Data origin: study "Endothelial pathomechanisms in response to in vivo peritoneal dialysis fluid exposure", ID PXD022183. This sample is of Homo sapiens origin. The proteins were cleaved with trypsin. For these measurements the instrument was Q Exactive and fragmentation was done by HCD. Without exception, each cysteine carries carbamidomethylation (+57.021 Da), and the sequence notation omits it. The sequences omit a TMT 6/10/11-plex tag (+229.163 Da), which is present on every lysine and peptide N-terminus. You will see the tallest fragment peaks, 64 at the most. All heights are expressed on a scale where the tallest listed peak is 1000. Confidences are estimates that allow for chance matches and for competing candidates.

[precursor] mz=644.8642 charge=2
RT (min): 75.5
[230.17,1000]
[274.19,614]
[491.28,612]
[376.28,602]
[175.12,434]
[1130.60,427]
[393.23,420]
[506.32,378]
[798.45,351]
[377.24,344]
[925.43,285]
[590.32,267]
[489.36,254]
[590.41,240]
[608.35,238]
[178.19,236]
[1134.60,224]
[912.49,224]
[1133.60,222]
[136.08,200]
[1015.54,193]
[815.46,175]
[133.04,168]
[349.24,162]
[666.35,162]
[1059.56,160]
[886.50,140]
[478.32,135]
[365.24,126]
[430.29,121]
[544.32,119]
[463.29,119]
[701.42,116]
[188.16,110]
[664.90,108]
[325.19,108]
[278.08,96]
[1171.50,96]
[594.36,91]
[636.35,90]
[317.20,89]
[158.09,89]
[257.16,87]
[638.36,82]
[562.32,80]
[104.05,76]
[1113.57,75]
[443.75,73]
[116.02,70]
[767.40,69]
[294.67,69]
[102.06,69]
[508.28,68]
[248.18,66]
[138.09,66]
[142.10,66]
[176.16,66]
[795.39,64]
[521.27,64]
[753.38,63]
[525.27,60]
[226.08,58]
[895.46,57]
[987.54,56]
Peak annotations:
175.12: y1 +R
274.19: y2 +V
798.45: y7
912.49: y8 +N
377.24: b1 +F
491.28: b2 +N
701.42: b4 +PL
815.46: b5 +N
886.50: b6 +A
1015.54: b7 +E
158.09: y1-NH3
257.16: y2-NH3
895.46: y8-NH3
349.24: a1
463.29: a2
987.54: a7
636.35: prec-NH3++
325.19: int. NPL
525.27: int. PLNAE
102.06: imm. E
230.17: whole tag
ID: FNPLNAEVR (99%)
Modifications: only the fixed ones
Molecular formula: C55[13C]4H94N15[15N]O16
Mass error: +0.0 ppm
Matched intensity: 43%
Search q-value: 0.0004
Protein's organism: Homo sapiens
Observed mass: 1287.714 Da
Order taken from the database: P3-L4